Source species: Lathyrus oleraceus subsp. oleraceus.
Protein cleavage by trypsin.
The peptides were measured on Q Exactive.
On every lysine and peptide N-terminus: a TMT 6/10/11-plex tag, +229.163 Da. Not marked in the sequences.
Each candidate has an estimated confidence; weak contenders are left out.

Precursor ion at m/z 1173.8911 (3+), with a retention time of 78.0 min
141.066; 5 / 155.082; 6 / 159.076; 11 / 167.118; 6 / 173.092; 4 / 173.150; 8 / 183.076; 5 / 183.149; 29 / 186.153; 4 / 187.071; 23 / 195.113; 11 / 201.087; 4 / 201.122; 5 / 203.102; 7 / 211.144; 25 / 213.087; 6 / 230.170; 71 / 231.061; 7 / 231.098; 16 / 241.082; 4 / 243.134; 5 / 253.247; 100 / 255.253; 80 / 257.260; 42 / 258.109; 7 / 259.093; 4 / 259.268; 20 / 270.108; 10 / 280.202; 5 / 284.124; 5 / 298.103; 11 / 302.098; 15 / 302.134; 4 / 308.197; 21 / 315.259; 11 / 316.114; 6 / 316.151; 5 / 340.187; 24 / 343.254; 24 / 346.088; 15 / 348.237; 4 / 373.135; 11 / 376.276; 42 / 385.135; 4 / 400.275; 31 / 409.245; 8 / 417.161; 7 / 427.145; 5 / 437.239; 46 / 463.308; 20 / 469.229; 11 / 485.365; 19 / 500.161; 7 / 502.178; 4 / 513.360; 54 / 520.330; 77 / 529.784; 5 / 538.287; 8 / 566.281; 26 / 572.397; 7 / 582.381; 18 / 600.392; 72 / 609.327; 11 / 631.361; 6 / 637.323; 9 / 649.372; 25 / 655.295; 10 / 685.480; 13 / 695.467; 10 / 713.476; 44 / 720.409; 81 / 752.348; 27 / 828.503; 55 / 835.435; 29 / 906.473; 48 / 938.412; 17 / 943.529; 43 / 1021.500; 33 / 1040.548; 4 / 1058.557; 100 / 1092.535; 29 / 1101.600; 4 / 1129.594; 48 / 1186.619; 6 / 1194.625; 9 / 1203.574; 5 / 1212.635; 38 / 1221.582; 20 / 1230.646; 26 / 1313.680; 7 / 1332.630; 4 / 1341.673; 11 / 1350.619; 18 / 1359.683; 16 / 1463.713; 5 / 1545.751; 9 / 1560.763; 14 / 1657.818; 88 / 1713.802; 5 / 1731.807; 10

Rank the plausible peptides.
LGLSIDDDATEADADMPPLEEADADAEGSK
ID confidence: 99%

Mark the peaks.
int(AT-H2O) 155.082, int(DA-CO) 159.076, int(PP-CO) 167.118, int(AT) 173.092, int(EA-H2O) 183.076, int(PL-CO) 183.149, int(DA) 187.071, int(PP) 195.113, int(EA) 201.087, int(LS) 201.122, int(TE-CO) 203.102, int(PL) 211.144, int(TE-H2O) 213.087, cleaved tag 230.170, int(DD) 231.061, int(TE) 231.098, int(EE-H2O) 241.082, int(LE) 243.134, int(ADA) 258.109, int(EE) 259.093, int(ATE-H2O) 284.124, int(EAD-H2O) 298.103, int(DDA) 302.098, int(ATE) 302.134, int(PPL) 308.197, a1 315.259, int(EAD) 316.114, int(SID) 316.151, int(PLE) 340.187, b1 343.254, int(DDD) 346.088, int(ADAD) 373.135, y1 376.276, b2 400.275, int(DATE) 417.161, int(PPLE) 437.239, y2 463.308, int(PLEE) 469.229, a3 485.365, b3 513.360, y3 520.330, int(PPLEE) 566.281, a4 572.397, b4-H2O 582.381, b4 600.392, y4-H2O 631.361, int(PPLEEA) 637.323, y4 649.372, int(PLEEAD) 655.295, a5 685.480, b5-H2O 695.467, b5 713.476, y5 720.409, b6 828.503, y6 835.435, y7 906.473, b7 943.529, y8 1021.500, b8-H2O 1040.548, b8 1058.557, y9 1092.535, a9 1101.600, b9 1129.594, y10-H2O 1203.574, b10-H2O 1212.635, y10 1221.582, b10 1230.646, b11-H2O 1341.673, y11 1350.619, b11 1359.683, y12 1463.713, b13 1545.751, y13 1560.763, y14 1657.818, b15-H2O 1713.802, b15 1731.807

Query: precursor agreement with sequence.
Calculated m/z 1173.8906 implies an error of +0.4 ppm.

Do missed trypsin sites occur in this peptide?
Zero.

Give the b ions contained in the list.
b1, b2, b3, b4, b5, b6, b7, b8, b9, b10, b11, b13 and b15.